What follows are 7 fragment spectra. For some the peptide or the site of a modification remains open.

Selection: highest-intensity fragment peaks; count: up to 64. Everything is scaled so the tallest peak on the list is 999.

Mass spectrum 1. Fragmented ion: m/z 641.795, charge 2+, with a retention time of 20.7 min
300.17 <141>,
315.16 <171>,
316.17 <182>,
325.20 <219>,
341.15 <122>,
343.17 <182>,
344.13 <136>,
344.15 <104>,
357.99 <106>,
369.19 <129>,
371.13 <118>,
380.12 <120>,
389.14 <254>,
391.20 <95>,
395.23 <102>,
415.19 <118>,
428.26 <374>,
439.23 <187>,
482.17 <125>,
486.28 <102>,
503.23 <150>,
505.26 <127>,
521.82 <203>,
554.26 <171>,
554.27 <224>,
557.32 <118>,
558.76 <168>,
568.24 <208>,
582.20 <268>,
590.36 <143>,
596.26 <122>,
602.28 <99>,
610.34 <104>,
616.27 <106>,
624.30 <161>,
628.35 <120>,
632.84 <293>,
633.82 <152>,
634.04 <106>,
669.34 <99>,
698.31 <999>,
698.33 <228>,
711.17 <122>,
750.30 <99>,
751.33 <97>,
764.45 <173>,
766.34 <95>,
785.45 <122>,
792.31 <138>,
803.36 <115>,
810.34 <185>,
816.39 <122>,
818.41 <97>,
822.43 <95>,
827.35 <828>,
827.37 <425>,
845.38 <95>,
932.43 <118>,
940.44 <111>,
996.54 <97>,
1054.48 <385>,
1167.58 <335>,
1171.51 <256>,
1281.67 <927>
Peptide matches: {"IDNLEGSDEYK": "very likely, 90%"}
Peak annotations:
- 698.31: y6+
- 827.35: y7+
- 1054.48: y9+
- 343.17: b3+
- 315.16: a3+
- 624.30: b6-H2O+

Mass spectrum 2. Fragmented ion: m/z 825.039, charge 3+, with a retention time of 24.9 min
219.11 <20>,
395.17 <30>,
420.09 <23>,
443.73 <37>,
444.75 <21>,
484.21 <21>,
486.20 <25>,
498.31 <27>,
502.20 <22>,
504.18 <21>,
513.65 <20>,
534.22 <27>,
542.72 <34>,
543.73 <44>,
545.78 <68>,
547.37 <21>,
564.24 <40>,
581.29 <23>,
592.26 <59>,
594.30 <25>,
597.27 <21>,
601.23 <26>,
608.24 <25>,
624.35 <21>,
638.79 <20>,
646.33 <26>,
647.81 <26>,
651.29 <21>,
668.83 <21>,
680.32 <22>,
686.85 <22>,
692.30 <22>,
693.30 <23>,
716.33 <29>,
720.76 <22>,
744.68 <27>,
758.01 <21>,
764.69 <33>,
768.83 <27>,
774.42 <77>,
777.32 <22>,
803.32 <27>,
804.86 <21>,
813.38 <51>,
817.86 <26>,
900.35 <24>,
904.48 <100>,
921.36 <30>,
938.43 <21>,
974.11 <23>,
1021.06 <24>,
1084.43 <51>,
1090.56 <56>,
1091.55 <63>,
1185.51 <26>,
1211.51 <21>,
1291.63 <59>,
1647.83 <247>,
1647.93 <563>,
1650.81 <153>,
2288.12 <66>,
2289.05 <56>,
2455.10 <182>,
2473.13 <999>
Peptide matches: {"NAGTC[+57.0215]KEC[+57.0215]YVEAGETEEELKR": "very likely, 90%"}
Peak annotations:
- 904.48: y7+
- 1084.43: b9+
- 443.73: y7-H2O++
- 542.72: b9++
- 921.36: b8+
- 900.35: b16++
- 581.29: y10++
- 692.30: b12++
- 504.18: b5+

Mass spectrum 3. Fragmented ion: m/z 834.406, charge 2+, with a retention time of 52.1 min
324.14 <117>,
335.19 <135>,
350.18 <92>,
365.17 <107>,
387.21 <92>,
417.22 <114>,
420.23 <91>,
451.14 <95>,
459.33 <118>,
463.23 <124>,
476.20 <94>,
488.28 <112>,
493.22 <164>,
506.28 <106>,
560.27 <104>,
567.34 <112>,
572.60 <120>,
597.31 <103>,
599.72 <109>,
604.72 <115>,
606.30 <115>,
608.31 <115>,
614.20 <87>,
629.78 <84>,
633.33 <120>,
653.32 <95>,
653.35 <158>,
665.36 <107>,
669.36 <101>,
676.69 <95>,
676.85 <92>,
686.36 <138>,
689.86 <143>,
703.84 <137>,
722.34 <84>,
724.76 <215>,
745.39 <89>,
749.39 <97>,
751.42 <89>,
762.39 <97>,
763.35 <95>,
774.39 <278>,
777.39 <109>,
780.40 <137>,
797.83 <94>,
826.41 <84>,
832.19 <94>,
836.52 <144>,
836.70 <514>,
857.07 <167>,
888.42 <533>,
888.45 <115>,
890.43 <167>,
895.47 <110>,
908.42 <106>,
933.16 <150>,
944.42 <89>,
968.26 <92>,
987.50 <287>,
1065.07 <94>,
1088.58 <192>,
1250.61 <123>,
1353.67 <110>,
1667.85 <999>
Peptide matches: {"FGITDFVNPALC[+57.0215]GEK": "very likely, 90%"}
Peak annotations:
- 888.42: y8+
- 987.50: y9+
- 774.39: y7+
- 780.40: b7+
- 606.30: y5+
- 762.39: b7-H2O+

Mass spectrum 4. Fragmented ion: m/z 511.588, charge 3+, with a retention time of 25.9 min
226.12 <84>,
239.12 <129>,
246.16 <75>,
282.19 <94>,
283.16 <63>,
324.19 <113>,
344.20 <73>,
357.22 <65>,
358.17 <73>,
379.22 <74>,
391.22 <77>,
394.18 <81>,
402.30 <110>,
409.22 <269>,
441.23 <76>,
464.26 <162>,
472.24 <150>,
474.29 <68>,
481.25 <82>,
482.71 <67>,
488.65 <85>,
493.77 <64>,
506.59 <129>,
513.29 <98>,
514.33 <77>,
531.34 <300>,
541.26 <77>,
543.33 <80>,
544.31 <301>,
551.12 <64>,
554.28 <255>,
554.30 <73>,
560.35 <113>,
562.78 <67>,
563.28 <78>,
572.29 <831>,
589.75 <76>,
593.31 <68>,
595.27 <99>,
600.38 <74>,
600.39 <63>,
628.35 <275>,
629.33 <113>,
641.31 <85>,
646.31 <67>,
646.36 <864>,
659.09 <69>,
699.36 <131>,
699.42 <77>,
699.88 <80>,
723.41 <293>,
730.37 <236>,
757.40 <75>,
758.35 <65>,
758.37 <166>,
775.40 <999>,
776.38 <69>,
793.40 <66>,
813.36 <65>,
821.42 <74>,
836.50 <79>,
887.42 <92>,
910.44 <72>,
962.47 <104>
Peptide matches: {"HTLGYWEDEKVR": "very likely, 90%"}
Peak annotations:
- 775.40: y6+
- 646.36: y5+
- 572.29: b5+
- 628.35: y5-H2O+
- 409.22: b4+
- 554.28: b5-H2O+
- 730.37: a6+
- 758.37: b6+
- 472.24: y7-H2O++
- 887.42: b7+
- 481.25: y7++
- 563.28: y8++ isotope
- 562.78: y8++
- 357.22: EKV internal

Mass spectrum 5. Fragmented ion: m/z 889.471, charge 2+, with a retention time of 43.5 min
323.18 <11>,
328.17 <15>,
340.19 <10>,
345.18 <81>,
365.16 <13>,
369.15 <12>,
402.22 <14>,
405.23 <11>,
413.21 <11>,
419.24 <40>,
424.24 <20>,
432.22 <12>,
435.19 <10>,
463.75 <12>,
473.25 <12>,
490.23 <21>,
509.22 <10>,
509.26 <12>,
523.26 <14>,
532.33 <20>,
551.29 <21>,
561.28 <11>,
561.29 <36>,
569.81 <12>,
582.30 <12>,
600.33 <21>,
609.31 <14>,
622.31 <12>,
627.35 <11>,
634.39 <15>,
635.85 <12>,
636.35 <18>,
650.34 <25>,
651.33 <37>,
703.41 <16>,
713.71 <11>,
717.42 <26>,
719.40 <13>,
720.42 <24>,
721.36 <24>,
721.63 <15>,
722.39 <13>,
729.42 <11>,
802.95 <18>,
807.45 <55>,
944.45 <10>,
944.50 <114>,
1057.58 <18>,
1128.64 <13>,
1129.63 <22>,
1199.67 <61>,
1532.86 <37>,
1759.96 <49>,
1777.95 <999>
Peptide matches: {"SSAVYAAALHSSTIPFR": "near certain, 99%"}
Peak annotations:
- 1777.95: p+
- 944.50: y8+
- 345.18: b4+
- 1199.67: y11+
- 807.45: y7+
- 419.24: y3+
- 1532.86: y14+
- 720.42: y6+
- 721.36: b8+
- 600.33: y11++
- 490.23: b5-H2O+
- 532.33: y4+
- 636.35: y12++ isotope
- 1057.58: y9+
- 402.22: y3-NH3+
- 1128.64: y10+
- 463.75: y8-H2O++
- 635.85: y12++
- 561.28: b6-H2O+

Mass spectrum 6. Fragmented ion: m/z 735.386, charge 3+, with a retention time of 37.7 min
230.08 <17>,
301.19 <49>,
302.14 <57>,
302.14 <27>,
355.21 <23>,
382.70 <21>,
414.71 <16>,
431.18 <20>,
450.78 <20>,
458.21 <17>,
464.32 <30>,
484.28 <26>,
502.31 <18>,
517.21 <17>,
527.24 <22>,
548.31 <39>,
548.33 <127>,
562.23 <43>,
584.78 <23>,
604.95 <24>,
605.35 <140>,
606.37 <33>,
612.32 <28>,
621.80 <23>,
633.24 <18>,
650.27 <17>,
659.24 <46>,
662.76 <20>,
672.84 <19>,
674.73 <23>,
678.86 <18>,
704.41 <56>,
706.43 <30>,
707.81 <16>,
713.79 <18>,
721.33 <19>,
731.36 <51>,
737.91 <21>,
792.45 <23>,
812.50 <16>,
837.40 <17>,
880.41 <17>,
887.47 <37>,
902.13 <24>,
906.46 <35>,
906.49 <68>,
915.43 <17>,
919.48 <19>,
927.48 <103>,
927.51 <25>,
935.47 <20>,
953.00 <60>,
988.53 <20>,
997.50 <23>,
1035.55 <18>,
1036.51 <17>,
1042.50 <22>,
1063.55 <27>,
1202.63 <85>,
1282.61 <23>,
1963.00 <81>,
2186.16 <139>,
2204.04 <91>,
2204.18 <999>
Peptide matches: {"KIGSTDEPVITDSFKVGEPGK": "very likely, 90%"}
Peak annotations:
- 2204.18: p+
- 927.48: b9+
- 1963.00: y19+
- 731.36: b7+
- 301.19: y3+
- 1063.55: y10+
- 414.71: b8++

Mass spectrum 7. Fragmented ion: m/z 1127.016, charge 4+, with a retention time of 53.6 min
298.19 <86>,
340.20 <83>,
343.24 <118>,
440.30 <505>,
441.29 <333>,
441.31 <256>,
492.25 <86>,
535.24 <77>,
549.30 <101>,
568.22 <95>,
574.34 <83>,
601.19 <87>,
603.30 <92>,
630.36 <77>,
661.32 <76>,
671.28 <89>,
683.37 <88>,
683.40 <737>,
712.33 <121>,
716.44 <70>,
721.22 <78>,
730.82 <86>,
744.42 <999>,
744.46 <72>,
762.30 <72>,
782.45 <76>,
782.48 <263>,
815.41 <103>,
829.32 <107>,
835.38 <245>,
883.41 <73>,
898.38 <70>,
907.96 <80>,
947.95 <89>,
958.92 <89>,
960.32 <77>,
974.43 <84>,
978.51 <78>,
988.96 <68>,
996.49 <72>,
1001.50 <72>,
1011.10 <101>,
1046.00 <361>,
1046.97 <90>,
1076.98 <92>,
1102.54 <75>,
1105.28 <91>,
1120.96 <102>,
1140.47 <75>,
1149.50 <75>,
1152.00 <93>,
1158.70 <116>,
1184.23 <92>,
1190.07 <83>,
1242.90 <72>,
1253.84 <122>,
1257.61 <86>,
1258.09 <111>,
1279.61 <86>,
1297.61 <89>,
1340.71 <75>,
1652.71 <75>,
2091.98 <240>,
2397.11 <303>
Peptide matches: {"LFALNGQPNEEDEDPLESESSIVYDDEEENSEVVGWPPVK": "toss-up, 60%"}
Peak annotations:
- 744.42: b7+
- 683.40: y6+
- 440.30: y4+
- 1046.00: y18++
- 2397.11: b22-H2O+
- 343.24: y3+
- 549.30: y10++
- 1297.61: y23++
- 782.45: y7+
- 1102.54: y19++
- 1340.71: y12+
- 1652.71: b15-NH3+

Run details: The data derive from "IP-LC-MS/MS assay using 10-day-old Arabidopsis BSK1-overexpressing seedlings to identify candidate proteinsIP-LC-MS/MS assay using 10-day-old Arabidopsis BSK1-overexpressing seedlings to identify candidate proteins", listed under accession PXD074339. The sample material stems from Arabidopsis thaliana. Sample details: material: seedlings; time: 10 days; extract: anti-GFP immunoprecipitation. Enzymatic digestion was performed using trypsin. The instrument in this experiment was timsTOF Pro; ions were fragmented by CID.